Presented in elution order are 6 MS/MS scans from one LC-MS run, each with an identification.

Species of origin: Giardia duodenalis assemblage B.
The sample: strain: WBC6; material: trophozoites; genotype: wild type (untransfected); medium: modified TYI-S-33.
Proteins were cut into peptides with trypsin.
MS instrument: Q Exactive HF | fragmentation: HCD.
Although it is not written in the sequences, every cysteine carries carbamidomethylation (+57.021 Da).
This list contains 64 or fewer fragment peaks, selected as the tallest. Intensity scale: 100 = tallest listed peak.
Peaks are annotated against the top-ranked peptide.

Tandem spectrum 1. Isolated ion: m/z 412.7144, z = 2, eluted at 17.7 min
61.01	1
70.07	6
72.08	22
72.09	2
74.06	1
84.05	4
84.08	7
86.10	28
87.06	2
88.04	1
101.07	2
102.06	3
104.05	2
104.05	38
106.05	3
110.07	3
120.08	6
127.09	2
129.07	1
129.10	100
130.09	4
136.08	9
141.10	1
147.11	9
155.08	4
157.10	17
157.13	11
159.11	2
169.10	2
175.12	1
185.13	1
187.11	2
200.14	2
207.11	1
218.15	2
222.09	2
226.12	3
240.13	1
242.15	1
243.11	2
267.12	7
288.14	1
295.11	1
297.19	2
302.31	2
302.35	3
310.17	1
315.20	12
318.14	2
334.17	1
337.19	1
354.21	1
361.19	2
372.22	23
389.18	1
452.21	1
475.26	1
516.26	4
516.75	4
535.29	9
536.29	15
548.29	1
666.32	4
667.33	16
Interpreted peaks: a2 = 129.10, imm M = 104.05, y4 = 372.22, imm V = 72.08, b2 = 157.10, y6 iso1 = 667.33, y5 iso1 = 536.29, y3 = 315.20, y5 = 535.29, y1 = 147.11, imm Y = 136.08, imm K-NH3 = 84.08, internal MY-CO = 267.12, imm P = 70.07, y6 = 666.32, y1-NH3 = 130.09, internal GP = 155.08, internal GPA = 226.12, y2 = 218.15, internal YGP = 318.14, internal PA = 169.10, internal GP-CO = 127.09, y2-H2O = 200.14, y3-H2O = 297.19, internal PA-CO = 141.10, b3 = 288.14, internal MY = 295.11, internal YGPA = 389.18, y4-H2O = 354.21
Top hit: GVMYGPAK selected as M+2, probability 99%
Mods: none | Chemical formula: C37H59N9O10S | Cleavages seen: 6 of 7 | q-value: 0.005

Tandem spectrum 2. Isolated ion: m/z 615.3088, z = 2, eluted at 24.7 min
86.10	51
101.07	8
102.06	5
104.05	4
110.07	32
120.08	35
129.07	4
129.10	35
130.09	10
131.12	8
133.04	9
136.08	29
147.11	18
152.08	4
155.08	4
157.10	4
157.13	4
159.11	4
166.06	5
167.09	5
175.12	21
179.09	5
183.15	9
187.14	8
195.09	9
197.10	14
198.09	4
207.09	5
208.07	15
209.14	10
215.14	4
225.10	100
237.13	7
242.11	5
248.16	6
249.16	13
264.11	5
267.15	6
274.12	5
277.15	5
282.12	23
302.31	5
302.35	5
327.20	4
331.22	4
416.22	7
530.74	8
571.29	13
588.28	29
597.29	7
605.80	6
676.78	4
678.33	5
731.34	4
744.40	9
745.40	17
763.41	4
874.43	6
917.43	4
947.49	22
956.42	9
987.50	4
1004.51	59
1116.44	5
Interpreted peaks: b2 = 225.10, y10 = 1004.51, imm L/I = 86.10, imm F = 120.08, imm H = 110.07, b3 = 282.12, y9 = 947.49, y1 = 175.12, y7-H2O = 745.40, a2 = 197.10, y11^2+ = 571.29, internal HG = 195.09, y4 = 416.22, precursor-H2O^2+ = 605.80, b3-H2O = 264.11, b2-H2O = 207.09, internal HG-CO = 167.09, internal GPS = 242.11, internal GP = 155.08, y7 = 763.41
Top hit: SHGPSFSIGPSR selected as M+1, probability 99%
Mods: none | Chemical formula: C53H81N17O17 | Cleavages seen: 6 of 11 | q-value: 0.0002

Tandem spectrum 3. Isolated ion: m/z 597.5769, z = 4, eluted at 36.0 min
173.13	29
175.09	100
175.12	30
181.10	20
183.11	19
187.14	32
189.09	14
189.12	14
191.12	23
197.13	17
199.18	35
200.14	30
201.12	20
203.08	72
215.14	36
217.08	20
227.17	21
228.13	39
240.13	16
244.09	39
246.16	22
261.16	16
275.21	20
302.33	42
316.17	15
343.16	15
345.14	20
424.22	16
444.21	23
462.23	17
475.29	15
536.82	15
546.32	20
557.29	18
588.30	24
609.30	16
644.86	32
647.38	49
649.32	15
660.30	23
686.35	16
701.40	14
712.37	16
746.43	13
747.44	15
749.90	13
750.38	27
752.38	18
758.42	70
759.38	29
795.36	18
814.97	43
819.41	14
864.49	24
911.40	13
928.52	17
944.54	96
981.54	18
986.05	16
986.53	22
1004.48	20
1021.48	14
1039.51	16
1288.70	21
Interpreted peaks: a2 = 175.09, y8 = 944.54, b2 = 203.08, y13^2+ = 758.42, y14^2+ = 814.97, y11^2+ = 644.86, b7 = 759.38, y15^2+ = 864.49, b6 = 660.30, internal TDQV = 444.21, y11 = 1288.70, internal TDQ = 345.14, y2 = 275.21, y16^2+ = 928.52, y17^2+ = 986.05, y9^2+ = 536.82, internal DQV = 343.16, b3 = 316.17, y12^2+ = 701.40, y6 = 746.43, y13-NH3^2+ = 749.90
Top hit: AMLTDQVINISEKPTTEQLKK, probability 99%
Mods: none | Chemical formula: C103H179N27O35S | Cleavages seen: 13 of 20 | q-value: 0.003

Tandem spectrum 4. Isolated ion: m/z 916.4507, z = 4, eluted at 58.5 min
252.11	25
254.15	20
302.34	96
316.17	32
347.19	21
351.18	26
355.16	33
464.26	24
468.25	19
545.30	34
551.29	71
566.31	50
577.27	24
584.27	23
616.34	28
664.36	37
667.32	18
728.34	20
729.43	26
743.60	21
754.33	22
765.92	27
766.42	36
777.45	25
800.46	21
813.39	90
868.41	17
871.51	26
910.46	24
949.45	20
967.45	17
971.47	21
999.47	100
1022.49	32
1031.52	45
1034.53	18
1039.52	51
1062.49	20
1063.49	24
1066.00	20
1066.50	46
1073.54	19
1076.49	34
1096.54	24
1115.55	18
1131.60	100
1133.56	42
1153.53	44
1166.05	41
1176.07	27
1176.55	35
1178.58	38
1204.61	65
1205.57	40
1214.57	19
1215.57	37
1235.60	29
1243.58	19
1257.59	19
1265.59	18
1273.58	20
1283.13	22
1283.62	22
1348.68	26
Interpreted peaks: b8 = 999.47, y10 = 1131.60, b7 = 813.39, b5 = 551.29, y22^2+ = 1204.61, y18^2+ = 1039.52, y10^2+ = 566.31, b10 = 1153.53, b22-H2O^2+ = 1205.57, y6 = 664.36, b20^2+ = 1076.49, internal PQE = 355.16, b11-NH3 = 1235.60, y21^2+ = 1176.07, b3 = 351.18, b2 = 252.11, y7 = 777.45, b4 = 464.26, b10^2+ = 577.27, b9 = 1096.54, a8 = 971.47, y3 = 347.19, internal PGV = 254.15, b22^2+ = 1214.57, y9 = 1034.53
Top hit: HNVLSFDWPGVGGTDPSRNDIYTPQELLGFAEK selected as M+3, probability 99%
Mods: none | Chemical formula: C165H243N43O52 | Cleavages seen: 18 of 32 | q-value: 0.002

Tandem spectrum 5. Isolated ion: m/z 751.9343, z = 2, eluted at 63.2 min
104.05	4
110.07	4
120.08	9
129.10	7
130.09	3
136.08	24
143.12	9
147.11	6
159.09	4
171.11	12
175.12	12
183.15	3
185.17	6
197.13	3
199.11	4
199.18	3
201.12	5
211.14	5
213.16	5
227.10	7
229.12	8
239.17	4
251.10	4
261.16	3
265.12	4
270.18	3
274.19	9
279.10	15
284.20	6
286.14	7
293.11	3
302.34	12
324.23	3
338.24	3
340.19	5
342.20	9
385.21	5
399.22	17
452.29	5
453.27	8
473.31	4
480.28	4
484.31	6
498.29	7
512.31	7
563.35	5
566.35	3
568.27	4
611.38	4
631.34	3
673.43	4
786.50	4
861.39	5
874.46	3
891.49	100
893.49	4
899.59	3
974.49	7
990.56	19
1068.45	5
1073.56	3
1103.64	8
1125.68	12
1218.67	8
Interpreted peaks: y7 = 891.49, imm Y = 136.08, y8 = 990.56, b4 = 399.22, b2 = 171.11, y1 = 175.12, internal LLD = 342.20, a2 = 143.12, y10 = 1218.67, internal LD = 229.12, y9 = 1103.64, b5 = 512.31, b3 = 284.20, a5 = 484.31, internal LV-CO = 185.17, internal LD-CO = 201.12, internal LV = 213.16, internal PL = 211.14, internal YT = 265.12, y4 = 568.27, b6 = 611.38, internal PL-CO = 183.15, y7-NH3 = 874.46, internal PLL = 324.23, internal VP = 197.13
Top hit: GLLDLVPLLYTER selected as M+1, probability 99%
Mods: none | Chemical formula: C70H116N16O20 | Cleavages seen: 7 of 12 | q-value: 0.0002

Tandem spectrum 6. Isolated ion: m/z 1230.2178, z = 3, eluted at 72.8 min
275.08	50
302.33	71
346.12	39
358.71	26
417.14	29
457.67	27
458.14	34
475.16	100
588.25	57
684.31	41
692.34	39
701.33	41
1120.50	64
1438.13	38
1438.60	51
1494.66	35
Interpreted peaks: b4 = 475.16, y11 = 1120.50, b5 = 588.25, b2 = 275.08, b6 = 701.33, y7 = 692.34, b3 = 346.12, y26^2+ = 1438.13, y27^2+ = 1494.66, b4-NH3 = 458.14
Top hit: CNAEIIIGSTDSVYSHYAWCLQGQNEGGIGTCK, probability 90%
Mods: only the fixed ones | Chemical formula: C156H238N44O54S3 | Cleavages seen: 8 of 32 | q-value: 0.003